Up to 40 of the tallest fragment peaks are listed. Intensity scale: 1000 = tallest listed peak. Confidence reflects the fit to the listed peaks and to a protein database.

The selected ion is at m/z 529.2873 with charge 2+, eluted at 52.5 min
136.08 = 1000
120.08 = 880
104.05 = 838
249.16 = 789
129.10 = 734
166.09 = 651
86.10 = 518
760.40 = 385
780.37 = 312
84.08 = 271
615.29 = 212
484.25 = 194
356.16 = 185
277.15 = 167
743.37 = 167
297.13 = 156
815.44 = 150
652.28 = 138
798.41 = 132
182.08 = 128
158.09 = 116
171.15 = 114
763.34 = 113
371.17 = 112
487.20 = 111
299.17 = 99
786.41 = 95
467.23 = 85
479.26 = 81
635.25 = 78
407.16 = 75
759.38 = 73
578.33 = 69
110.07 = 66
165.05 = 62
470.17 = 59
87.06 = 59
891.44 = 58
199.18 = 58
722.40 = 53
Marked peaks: 182.08 -> y1 +Y, 299.17 -> b3 +NAI, 760.40 -> b7-NH3, 87.06 -> a1, 158.09 -> a2, 479.26 -> int(VIHE), 86.10 -> L/I immonium, 110.07 -> H immonium, 136.08 -> Y immonium
Possible identities:
* NAIVIHEVY: more likely than not, 70%
* none of these: less likely, 30%
Observed mass: 1056.560 Da

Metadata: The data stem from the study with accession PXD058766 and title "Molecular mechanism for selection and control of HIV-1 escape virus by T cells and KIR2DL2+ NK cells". The study's record names Homo sapiens and Human immunodeficiency virus 1. Recorded for this sample: strain: CD4.221-C*12:02; material: B lymphoblastoid cells; treatment: HIV-1 NL4-3 PolV472A infection; genotype: virus Pol V472A mutant; time: 3 days post infection; extract: HLA class I peptides (W6/32 immunoprecipitation); fraction: even fraction pool. A protease was not used on the sample before the peptides were measured. Measurements were performed with Q Exactive HF as the instrument.